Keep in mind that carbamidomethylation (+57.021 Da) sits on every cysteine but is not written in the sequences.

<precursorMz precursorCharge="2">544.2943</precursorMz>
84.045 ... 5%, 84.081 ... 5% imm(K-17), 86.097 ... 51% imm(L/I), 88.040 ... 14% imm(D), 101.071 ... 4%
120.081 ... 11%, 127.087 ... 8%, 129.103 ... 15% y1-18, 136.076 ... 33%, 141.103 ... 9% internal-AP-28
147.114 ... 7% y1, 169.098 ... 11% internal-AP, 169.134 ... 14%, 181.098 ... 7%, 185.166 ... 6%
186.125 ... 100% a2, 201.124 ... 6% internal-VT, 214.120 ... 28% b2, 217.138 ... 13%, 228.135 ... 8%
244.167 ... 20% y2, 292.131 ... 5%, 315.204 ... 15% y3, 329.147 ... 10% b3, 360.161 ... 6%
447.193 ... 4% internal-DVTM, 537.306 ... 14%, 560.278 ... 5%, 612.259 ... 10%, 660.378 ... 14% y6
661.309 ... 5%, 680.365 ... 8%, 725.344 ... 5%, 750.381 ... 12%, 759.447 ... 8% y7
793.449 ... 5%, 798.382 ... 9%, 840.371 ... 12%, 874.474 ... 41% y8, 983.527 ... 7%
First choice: NVDVTMIAPK (secure, 99%)
Modified residues: none
Theoretical neutral mass: 1086.5743 Da
Intensity explained: 63%
Bonds covered: 6 of 9
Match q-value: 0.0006
Order not shown by the fragments: N1-V2, T5-I7

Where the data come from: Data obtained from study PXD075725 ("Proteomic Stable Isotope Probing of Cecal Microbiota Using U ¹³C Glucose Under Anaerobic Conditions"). The digestion used trypsin. How were the spectra acquired? On Orbitrap Fusion Lumos, using HCD.